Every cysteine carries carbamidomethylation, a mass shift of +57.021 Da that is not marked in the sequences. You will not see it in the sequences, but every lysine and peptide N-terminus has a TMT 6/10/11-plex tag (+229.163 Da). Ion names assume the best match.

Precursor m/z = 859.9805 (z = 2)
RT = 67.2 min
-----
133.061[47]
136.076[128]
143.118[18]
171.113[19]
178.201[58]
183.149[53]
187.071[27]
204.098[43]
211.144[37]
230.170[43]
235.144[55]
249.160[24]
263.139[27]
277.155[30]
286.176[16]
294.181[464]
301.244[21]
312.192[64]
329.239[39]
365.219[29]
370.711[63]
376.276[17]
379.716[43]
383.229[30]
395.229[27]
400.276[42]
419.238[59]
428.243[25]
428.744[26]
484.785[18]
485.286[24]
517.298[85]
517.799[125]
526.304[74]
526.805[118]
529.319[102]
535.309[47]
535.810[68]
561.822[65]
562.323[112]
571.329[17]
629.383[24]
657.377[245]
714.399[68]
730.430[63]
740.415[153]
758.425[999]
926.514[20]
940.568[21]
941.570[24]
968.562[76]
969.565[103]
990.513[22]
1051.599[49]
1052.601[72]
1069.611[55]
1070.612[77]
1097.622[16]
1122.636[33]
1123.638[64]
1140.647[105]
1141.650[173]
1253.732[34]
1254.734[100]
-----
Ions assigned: y1 133.061, y2 204.098, b1 329.239, b2 400.276, b3 529.319, b4 657.377, b5 758.425, b7 968.562, b8 1069.611, b9 1140.647, b10 1253.732, y2-17 187.071, b5-18 740.415, b8-18 1051.599, b9-18 1122.636, a1 301.244, a4 629.383, a5 730.430, a7 940.568, int. VA-28 143.118, int. VA 171.113, int. PL-28 183.149, int. PL 211.144, int. YV-28 235.144, int. LY-28 249.160, int. YV 263.139, int. LY 277.155, int. LTA 286.176, int. TPL-18 294.181, int. TPL 312.192, int. PLTA 383.229, imm Y 136.076, cleaved tag 230.170, a7 isotope 941.570
Match: VAEQTPLTALYVAN
Estimated confidence: 99%
Mods: only the fixed ones
Formula: C75[13C]4H128N17[15N]O24
Backbone bonds with an ion: 11 of 13
Protein match: Aldehyde dehydrogenase, mitochondrial (Aldh2, P47738)
Position in protein: 212-225
Organism: Mus musculus
Termini: one end was not made by the enzyme
Stretches of unproven order: P6-L7, Y11-V12

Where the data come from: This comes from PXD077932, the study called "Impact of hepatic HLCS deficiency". In terms of species, the sample is from Mus musculus. Sample conditions: run type: fraction series; material: liver; genotype: Hlcs floxed; time: 24 h fasted; tmt mix: eGFP-injected control and iCre-injected Hlcs liver knockout; fraction: 3. The digesting enzyme was trypsin. Instrument: Orbitrap Fusion Lumos, HCD.